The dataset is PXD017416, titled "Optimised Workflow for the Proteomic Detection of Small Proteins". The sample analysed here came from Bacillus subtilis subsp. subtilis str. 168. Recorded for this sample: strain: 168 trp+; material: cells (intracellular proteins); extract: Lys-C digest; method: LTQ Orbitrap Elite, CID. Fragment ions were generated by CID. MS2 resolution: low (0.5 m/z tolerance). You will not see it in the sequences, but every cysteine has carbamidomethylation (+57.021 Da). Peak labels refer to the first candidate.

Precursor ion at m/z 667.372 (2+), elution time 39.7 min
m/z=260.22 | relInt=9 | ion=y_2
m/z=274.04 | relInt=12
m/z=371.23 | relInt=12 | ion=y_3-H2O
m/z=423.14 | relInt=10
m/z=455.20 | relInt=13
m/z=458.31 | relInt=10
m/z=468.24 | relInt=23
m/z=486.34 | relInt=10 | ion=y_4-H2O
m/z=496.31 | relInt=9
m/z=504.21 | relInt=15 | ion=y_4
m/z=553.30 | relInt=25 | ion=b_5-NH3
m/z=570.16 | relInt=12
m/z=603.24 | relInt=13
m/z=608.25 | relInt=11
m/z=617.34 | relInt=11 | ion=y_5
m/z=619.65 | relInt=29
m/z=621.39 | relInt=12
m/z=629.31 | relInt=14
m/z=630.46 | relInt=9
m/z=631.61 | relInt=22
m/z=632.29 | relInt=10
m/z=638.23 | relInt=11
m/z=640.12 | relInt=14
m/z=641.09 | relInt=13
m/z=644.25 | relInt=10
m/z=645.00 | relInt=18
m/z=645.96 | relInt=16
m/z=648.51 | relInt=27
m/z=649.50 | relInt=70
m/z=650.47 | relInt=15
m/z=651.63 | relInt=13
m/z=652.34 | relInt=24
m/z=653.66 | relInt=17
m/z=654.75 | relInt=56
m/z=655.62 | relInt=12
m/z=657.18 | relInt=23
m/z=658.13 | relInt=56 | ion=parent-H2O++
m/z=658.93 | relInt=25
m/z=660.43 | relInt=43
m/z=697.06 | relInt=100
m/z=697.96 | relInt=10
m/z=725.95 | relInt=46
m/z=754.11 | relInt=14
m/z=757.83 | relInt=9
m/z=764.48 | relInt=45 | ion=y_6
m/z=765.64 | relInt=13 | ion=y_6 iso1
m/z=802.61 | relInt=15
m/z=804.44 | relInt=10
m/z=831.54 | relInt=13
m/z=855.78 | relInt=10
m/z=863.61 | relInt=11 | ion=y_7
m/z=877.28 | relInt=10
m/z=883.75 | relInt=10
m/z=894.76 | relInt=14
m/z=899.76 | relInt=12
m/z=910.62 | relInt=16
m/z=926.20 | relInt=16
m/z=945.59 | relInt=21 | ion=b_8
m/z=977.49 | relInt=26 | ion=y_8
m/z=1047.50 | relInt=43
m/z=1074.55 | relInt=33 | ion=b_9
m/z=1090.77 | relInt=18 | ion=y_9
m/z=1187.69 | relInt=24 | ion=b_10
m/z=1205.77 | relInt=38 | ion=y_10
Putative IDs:
- KDINVFIDELK [near certain, 99%]
Modified residues: none | Cleavages seen: 10 of 10 | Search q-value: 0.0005 | Protein: Transcriptional repressor NrdR (nrdR, Q45549) | Residues: 135-145 | Precursor neutral mass: 1332.729 Da | Order not fixed by the main ion series: none